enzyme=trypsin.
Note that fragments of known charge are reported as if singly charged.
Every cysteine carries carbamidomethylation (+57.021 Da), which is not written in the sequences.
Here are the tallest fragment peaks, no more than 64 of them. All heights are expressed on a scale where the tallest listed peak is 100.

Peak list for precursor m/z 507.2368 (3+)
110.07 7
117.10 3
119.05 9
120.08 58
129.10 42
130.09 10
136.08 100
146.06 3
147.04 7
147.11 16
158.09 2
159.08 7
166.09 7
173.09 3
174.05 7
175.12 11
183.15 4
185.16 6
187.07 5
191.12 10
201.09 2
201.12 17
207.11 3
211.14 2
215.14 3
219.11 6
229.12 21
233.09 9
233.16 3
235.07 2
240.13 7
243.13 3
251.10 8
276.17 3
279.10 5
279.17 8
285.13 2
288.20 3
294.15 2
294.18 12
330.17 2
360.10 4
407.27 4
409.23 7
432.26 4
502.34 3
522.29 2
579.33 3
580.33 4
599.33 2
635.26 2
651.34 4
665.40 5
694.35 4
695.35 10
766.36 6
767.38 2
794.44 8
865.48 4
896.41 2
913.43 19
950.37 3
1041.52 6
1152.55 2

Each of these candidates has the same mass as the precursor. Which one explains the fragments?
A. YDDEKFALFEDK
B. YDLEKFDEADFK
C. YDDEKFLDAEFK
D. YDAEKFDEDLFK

YDAEKFDEDLFK, choice D. Totals of matched b and y ions: 3 for A, 3 for B, 3 for C and 9 for D.

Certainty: firm
What each peak is:
147.11 → y(1)
294.18 → y(2)
407.27 → y(3)
522.29 → y(4)
651.34 → y(5)
766.36 → y(6)
913.43 → y(7)
1041.52 → y(8)
279.10 → b(2)
129.10 → y(1)-H2O
130.09 → y(1)-NH3
276.17 → y(2)-H2O
896.41 → y(7)-NH3
1152.55 → y(9)-H2O
251.10 → a(2)
159.08 → int. DA-CO
173.09 → int. AE-CO
187.07 → int. DA
201.09 → int. AE
201.12 → int. DL-CO
229.12 → int. DL
360.10 → int. DED
120.08 → imm. F
136.08 → imm. Y